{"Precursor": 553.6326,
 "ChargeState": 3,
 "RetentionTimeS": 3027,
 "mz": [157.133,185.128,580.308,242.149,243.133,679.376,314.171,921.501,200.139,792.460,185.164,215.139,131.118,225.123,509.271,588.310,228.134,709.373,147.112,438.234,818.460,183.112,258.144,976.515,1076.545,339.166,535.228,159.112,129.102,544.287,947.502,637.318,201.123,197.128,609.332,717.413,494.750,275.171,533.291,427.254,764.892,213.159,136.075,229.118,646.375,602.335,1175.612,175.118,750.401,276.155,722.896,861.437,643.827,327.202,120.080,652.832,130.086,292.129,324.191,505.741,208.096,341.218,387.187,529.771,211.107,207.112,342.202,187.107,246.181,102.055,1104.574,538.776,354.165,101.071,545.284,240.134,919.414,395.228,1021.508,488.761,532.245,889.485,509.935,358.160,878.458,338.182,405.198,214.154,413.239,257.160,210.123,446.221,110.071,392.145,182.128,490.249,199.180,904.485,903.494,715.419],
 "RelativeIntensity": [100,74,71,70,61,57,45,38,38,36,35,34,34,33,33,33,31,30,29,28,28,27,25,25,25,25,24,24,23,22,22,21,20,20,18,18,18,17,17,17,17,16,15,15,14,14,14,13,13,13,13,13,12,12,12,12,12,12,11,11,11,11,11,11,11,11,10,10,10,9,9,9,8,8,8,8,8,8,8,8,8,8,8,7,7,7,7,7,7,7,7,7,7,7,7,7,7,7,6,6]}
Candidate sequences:
1. LQLEVEETALKQ(deam)EK - 99%
Mods: deamidation on Q12
Elemental formula: C72H123N17O27
Precursor error: -0.9 ppm
Matched intensity: 28%
Cleavages seen: 12 of 13
Explained peaks:
ion	m/z
imm(Q)	101.071
imm(E)	102.055
y1-H2O	129.102
y1-NH3	130.086
y1	147.112
a2	214.154
b2-NH3	225.123
b2	242.149
y2-H2O	258.144
y2	276.155
internal LEV-H2O	324.191
internal LEV	342.202
internal EVE	358.160
y3-H2O	387.187
y3	405.198
y9-H2O^2	529.771
y4	533.291
y9^2	538.776
y10^2	588.310
y11-H2O^2	643.827
y5	646.375
y11^2	652.832
y12^2	709.373
y6	717.413
y13-NH3^2	764.892
y7	818.460
y8	947.502
y9	1076.545
y10	1175.612

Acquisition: Sample details: organism: Aurantiochytrium limacinum; strain: ATCC MYA-1381. The proteins were cleaved with trypsin. How were the spectra acquired? On Orbitrap Fusion Lumos, using HCD.